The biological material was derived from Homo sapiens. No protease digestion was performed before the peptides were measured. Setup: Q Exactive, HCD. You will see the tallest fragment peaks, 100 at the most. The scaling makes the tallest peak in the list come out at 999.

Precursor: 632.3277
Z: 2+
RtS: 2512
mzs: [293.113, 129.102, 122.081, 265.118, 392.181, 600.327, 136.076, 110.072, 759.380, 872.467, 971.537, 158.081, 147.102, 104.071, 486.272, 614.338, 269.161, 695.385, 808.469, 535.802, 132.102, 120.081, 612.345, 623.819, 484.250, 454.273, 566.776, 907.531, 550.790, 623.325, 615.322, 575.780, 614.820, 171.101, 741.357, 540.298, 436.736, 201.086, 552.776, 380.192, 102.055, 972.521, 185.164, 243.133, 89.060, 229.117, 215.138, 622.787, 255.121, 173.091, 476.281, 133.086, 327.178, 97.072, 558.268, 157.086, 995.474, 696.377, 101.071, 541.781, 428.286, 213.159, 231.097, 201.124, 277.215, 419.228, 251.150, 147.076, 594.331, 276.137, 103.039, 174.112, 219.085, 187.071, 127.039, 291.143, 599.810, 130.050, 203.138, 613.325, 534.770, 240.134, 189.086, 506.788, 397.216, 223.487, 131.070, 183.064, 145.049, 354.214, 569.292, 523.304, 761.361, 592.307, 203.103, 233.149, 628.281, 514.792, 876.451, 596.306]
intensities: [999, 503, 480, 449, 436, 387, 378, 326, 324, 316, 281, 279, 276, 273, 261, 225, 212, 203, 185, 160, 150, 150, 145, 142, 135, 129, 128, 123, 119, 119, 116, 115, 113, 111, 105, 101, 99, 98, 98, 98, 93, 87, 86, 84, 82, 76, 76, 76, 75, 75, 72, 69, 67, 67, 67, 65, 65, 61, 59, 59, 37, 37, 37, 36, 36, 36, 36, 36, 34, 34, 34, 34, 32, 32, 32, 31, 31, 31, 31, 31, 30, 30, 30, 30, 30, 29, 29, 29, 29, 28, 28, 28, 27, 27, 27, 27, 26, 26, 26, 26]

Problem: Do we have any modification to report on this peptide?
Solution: Yes, this peptide has oxidation on M5.

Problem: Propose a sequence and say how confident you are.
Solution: YEVIM[+15.9949]KSQHL
Estimated probability: 90%

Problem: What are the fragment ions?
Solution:
101.071: Imm-Q
102.055: Imm-E
110.072: Imm-H
132.102: y1
136.076: Imm-Y
185.164: internal VI-CO
201.124: internal EV-CO
213.159: internal VI
229.117: internal EV
251.150: y2-H2O
265.118: a2
269.161: y2
276.137: internal M[+15.9949]K
293.113: b2
380.192: y6²⁺
392.181: b3
397.216: y3
436.736: y7²⁺
454.273: y8-CH4SO²⁺
484.250: y4
486.272: y8²⁺
541.781: y9-H2O²⁺
550.790: y9²⁺
558.268: b9-NH3²⁺
566.776: b9²⁺
594.331: y5-H2O
600.327: precursor-CH4SO²⁺
612.345: y5
623.325: precursor-H2O²⁺
695.385: y6-CH4SO
759.380: y6
808.469: y7-CH4SO
872.467: y7
907.531: y8-CH4SO
971.537: y8

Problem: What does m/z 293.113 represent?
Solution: The peak at m/z 293.113 comes from b2, that is, the first 2 residues (YE), charge 1+.